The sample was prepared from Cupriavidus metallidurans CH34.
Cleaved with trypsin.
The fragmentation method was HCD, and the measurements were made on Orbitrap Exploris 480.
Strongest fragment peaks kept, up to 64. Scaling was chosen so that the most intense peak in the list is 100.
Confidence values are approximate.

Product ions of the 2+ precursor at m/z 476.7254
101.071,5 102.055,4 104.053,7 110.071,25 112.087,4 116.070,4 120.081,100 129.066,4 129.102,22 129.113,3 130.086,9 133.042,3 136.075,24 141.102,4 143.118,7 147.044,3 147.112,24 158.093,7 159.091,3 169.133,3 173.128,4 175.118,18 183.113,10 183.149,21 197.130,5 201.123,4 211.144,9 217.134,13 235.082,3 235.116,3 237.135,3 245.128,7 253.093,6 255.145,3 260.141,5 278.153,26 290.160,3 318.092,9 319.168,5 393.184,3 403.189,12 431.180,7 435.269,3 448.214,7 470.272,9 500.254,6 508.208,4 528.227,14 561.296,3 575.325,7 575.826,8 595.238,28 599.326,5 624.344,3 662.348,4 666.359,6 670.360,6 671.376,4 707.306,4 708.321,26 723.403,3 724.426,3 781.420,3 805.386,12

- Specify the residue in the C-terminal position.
  The residue is lysine (K).

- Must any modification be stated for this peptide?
  Nope.

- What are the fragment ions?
  y1 at 147.11 | y2 at 278.15 | y3 at 393.18 | y4 at 508.21 | y5 at 595.24 | y6 at 708.32 | y7²⁺ at 403.19 | b2 at 245.13 | y1-H2O at 129.10 | y1-NH3 at 130.09 | y2-H2O at 260.14 | a2 at 217.13 | LS-CO internal at 173.13 | LS-H2O internal at 183.11 | PL-CO internal at 183.15 | LS internal at 201.12 | PL internal at 211.14 | SDD internal at 318.09 | PLSDD internal at 528.23 | immonium M at 104.05 | immonium F at 120.08

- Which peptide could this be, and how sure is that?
  - FPLSDDMK 0.99

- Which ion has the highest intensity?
  The m/z 120.081 peak is immonium F, meaning the immonium ion of phenylalanine.

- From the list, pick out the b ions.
  b2.

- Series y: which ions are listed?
  y1, y2, y3, y4, y5, y6 and y7.